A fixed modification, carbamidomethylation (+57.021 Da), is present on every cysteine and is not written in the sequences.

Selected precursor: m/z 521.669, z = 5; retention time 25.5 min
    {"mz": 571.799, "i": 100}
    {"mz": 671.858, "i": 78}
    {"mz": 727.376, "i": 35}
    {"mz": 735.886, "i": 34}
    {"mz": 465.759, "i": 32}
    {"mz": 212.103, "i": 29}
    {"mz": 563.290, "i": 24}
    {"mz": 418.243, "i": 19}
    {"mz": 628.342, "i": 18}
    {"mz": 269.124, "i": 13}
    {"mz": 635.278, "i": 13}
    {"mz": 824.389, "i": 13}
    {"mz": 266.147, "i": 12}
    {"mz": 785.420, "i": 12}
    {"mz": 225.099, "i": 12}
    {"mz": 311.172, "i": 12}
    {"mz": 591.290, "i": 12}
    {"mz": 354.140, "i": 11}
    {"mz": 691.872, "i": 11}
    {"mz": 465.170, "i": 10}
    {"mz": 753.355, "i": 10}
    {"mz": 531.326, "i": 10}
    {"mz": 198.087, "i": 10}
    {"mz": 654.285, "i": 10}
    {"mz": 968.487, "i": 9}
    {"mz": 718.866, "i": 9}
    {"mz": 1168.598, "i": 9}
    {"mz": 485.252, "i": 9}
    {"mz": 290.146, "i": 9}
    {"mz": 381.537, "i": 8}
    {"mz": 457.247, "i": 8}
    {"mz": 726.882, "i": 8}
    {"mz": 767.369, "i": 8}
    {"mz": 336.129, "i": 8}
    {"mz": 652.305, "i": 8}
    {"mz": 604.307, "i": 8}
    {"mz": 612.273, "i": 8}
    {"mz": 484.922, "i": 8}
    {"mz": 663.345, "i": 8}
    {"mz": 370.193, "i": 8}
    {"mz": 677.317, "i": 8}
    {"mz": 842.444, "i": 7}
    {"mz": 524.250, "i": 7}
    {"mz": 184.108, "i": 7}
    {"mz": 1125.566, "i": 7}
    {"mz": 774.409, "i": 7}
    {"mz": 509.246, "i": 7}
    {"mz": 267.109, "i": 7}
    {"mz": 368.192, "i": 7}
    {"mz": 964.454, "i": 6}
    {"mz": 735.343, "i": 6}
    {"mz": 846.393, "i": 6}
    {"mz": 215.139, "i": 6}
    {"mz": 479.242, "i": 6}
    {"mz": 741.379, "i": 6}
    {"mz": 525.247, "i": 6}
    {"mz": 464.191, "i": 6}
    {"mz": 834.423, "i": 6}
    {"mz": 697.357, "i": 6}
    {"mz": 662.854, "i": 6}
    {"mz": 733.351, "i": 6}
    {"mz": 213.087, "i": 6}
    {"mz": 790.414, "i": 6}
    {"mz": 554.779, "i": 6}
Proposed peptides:
- ATQSHELGPNVQSLPDRNEIKDR (prob. 99%)
Modified residues: none
Elemental formula: C108H178N36O39
Theoretical neutral mass: 2603.3052 Da
Cleavages seen: 15 of 22
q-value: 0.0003
Measured neutral mass: 2603.309 Da
Order taken from the database: A1-H5, P15-D16, N18-E19, D22-R23
Peak assignments:
- internal PN-CO, 184.11
- internal PN, 212.10
- internal PD, 213.09
- internal SH, 225.10
- internal HE, 267.11
- internal GPN, 269.12
- y2, 290.15
- internal PNV, 311.17
- internal SHE-H2O, 336.13
- internal SHE, 354.14
- internal GPNV, 368.19
- y9³⁺, 381.54
- y3, 418.24
- y7-NH3²⁺, 457.25
- y7²⁺, 465.76
- b10-H2O²⁺, 509.25
- b5, 525.25
- y4, 531.33
- y9-NH3²⁺, 563.29
- y9²⁺, 571.80
- internal PDRNE, 612.27
- y10²⁺, 628.34
- b6, 654.29
- y11-H2O²⁺, 662.85
- y11-NH3²⁺, 663.35
- y11²⁺, 671.86
- y12-H2O²⁺, 726.88
- y12-NH3²⁺, 727.38
- y12²⁺, 735.89
- b7, 767.37
- y6, 774.41
- y13²⁺, 785.42
- b8, 824.39
- y14²⁺, 842.44
- y9-NH3, 1125.57

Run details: Digestion was done with trypsin. Tandem mass spectra were obtained by HCD.